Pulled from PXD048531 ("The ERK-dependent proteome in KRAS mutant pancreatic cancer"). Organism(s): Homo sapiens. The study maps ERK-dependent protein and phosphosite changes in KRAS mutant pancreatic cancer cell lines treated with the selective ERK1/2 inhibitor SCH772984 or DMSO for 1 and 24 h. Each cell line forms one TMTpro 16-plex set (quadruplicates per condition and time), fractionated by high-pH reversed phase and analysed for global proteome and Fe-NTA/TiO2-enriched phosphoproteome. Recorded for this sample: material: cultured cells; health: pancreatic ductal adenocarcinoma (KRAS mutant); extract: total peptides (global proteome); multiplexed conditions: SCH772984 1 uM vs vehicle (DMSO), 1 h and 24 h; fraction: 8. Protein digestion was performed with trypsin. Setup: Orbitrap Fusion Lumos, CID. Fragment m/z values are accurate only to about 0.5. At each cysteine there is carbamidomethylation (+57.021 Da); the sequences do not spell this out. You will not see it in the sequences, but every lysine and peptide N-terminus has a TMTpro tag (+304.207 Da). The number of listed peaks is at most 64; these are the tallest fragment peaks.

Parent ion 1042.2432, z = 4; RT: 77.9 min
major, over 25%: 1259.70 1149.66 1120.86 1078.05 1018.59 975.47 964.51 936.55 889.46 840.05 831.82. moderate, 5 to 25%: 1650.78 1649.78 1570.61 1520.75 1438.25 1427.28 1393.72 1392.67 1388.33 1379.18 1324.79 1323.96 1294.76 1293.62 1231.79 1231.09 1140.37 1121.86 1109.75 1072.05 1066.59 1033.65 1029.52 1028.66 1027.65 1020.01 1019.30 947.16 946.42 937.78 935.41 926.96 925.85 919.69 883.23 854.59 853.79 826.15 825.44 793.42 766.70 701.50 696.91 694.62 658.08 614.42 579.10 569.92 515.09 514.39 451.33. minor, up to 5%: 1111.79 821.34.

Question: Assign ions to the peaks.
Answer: y1 +K (451.33) | y4 +SGV (694.62) | y5 +V (793.42) | y7 +PH (1027.65) | y7(2+) (514.39) | y8(2+) +E (579.10) | y9(2+) +A (614.42) | y10(2+) +S (658.08) | y11(2+) +S (701.50) | y13(2+) +PY (831.82) | y16(2+) +GDD (975.47) | y17(2+) +S (1018.59) | y19(2+) +FG (1120.86) | y20(3+) +G (766.70) | y22(3+) +GY (840.05) | y23(2+) +E (1323.96) | y24(3+) +Q (925.85) | b7 (936.55) | b8 +P (1033.65) | b10 +ME (1293.62) | b11 +V (1392.67) | b11(2+) (696.91) | b12 +Q (1520.75) | b13 +E (1649.78) | b19(2+) (1109.75) | y19-H2O(2+) (1111.79) | b17-H2O(2+) (1028.66) | b10 M+1 (1294.76) | b11 M+1 (1393.72) | b13 M+1 (1650.78)

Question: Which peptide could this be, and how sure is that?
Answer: QGSGSSQPMEVQEGYGFGSGDDPYSSAEPHVSGVK
Estimated confidence: confident
Competing matches: none

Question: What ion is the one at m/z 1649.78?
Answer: Assignment for m/z 1649.78: b13, i.e. the first 13 residues (QGSGSSQPMEVQE), charge 1+.

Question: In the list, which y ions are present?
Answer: y1, y4, y5, y7, y8, y9, y10, y11, y13, y16, y17, y19, y20, y22, y23 and y24.